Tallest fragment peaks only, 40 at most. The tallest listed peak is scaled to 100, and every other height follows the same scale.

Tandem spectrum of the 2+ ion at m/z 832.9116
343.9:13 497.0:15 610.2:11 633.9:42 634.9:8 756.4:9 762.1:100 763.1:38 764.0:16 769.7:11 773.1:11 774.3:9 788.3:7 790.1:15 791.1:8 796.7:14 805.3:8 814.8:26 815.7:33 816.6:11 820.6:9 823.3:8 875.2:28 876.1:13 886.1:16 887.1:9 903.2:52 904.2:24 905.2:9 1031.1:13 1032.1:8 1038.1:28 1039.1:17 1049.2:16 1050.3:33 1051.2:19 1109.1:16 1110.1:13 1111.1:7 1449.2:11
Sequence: LAVSNAAYIKPC(cam)C(cam)PT
Chance of being right: 75%
Close rivals: other - 25%
Labelled peaks:
343.9 13 ?
497.0 15 ?
610.2 11 b7-NH3
633.9 42 y5
634.9 8 y5 iso1
756.4 9 ?
762.1 100 y6
763.1 38 y6 iso1
764.0 16 ?
769.7 11 ?
773.1 11 b8-NH3 or b14(2+)
774.3 9 ?
788.3 7 ?
790.1 15 b8
791.1 8 b8 iso1
796.7 14 ?
805.3 8 ?
814.8 26 ?
815.7 33 ?
816.6 11 ?
820.6 9 ?
823.3 8 ?
875.2 28 y7
876.1 13 y7 iso1
886.1 16 b9-NH3
887.1 9 b9-NH3 iso1
903.2 52 b9
904.2 24 b9 iso1
905.2 9 ?
1031.1 13 b10
1032.1 8 b10 iso1
1038.1 28 y8
1039.1 17 y8 iso1
1049.2 16 ?
1050.3 33 ?
1051.2 19 ?
1109.1 16 y9
1110.1 13 y9 iso1
1111.1 7 ?
1449.2 11 ?

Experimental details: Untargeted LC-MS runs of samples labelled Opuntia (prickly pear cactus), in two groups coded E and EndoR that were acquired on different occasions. The sample was digested using trypsin. Precursor fragmentation: CID. Fragment masses are of low resolution, good to about 0.5 m/z.